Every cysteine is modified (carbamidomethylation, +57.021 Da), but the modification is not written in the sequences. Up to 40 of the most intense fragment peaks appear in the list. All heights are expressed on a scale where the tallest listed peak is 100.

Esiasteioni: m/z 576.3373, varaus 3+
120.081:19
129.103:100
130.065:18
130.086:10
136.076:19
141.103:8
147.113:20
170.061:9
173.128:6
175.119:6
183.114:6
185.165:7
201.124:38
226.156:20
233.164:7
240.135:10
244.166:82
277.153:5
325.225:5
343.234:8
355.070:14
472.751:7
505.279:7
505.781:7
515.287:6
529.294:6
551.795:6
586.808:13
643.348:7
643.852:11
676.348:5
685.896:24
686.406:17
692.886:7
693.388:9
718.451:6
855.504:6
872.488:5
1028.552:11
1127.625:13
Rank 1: DIKPAALYHYLVVPK
Confidence in the match: 99%
Other candidates: none in contention
Modified residues: none
Molecular formula: C84H131N19O20
Monoisotopic mass: 1725.9818 Da
Bonds covered: 8 of 14
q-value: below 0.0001
Order taken from the database: D1-K3, P4-Y8
What each peak is: 129.103 y1-H2O | 130.086 y1-NH3 | 136.076 immonium Y | 147.113 y1 | 201.124 a2 | 226.156 y2-H2O | 240.135 PAA internal | 244.166 y2 | 277.153 LY internal | 325.225 y3-H2O | 343.234 y3 | 505.279 b9++ | 505.781 b9++ 13C | 586.808 b10++ | 643.348 b11++ | 685.896 y12++ | 692.886 b12++ | 693.388 b12++ 13C | 718.451 y6 | 855.504 y7 | 872.488 b8

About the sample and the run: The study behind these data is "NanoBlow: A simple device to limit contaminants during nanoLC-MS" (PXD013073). Derived from Mus musculus. Sample conditions: material: brain tryptic digest; dose: 100 ng peptide injected. Cleavage enzyme: trypsin. Tandem mass spectra were obtained on Q Exactive by means of HCD fragmentation.